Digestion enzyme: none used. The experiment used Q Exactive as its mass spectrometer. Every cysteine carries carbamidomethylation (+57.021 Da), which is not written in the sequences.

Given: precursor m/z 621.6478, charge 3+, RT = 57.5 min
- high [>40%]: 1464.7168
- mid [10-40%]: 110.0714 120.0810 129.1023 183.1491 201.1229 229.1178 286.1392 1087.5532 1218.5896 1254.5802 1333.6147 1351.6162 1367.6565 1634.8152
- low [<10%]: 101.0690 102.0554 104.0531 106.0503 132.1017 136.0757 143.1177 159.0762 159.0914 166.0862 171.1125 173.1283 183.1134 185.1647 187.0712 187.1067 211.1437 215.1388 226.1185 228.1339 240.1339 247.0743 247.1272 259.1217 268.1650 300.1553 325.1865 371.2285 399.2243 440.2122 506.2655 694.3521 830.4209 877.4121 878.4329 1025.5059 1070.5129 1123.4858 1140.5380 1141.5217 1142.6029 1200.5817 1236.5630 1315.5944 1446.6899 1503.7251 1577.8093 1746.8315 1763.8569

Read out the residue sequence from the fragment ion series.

A precursor at m/z 621.6478 with charge 3+ means a neutral mass of 1861.922 Da.

y-ion series, C-terminus onward, starting at 19.018 (water plus a proton):
y1 132.1017: +113.0839 = L/I
y2 247.1272: +115.0255 = D
y4 506.2655: +259.1383 = possibly K + M
y? 878.4329: +372.1674 = possibly W + W
y? 1025.5059: +147.0730 = F
y? 1140.5380: +115.0321 = D
y? 1254.5802: +114.0422 = N
y? 1367.6565: +113.0763 = L/I
y? 1464.7168: +97.0603 = P
y? 1577.8093: +113.0925 = L/I
y? 1634.8152: +57.0059 = G
y? 1763.8569: +129.0417 = E
Going from the last y ion to the whole peptide (MH+): 99.07 = V

b ions, from the N-terminus, starting at a proton (1.007):
b2 229.1178: +228.1105 = possibly D + L/I, or E + V, or M + P
b3 286.1392: +57.0214 = G
b4 399.2243: +113.0851 = L/I

From these steps alone: VEGLPLNDF{372.1674}{259.1383}DL. Mass does not tell L from I, so L stands for either.

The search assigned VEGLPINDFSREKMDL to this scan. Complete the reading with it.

372.1674 = SRE (calculated 372.176)
259.1383 = KM (calculated 259.135)
Whole peptide: calculated 1861.924 Da, measured 1861.922.

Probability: 0.99
Peak identities:
m/z 132.1017: y1
m/z 247.1272: y2
m/z 506.2655: y4
m/z 878.4329: y7
m/z 1025.5059: y8
m/z 1140.5380: y9
m/z 1254.5802: y10
m/z 1367.6565: y11
m/z 1464.7168: y12
m/z 1577.8093: y13
m/z 1634.8152: y14
m/z 1763.8569: y15
m/z 229.1178: b2
m/z 286.1392: b3
m/z 399.2243: b4
m/z 1236.5630: y10-H2O
m/z 1446.6899: y12-H2O
m/z 1746.8315: y15-NH3
m/z 201.1229: a2
m/z 371.2285: a4
m/z 143.1177: internal-GL-CO
m/z 159.0762: internal-EG-CO
m/z 171.1125: internal-GL
m/z 183.1491: internal-LP-CO
m/z 187.0712: internal-EG
m/z 211.1437: internal-LP
m/z 228.1339: internal-IN
m/z 247.0743: internal-MD
m/z 268.1650: internal-GLP
m/z 300.1553: internal-EGL
m/z 325.1865: internal-PIN
m/z 440.2122: internal-PIND
m/z 102.0554: E immonium
m/z 104.0531: M immonium
m/z 120.0810: F immonium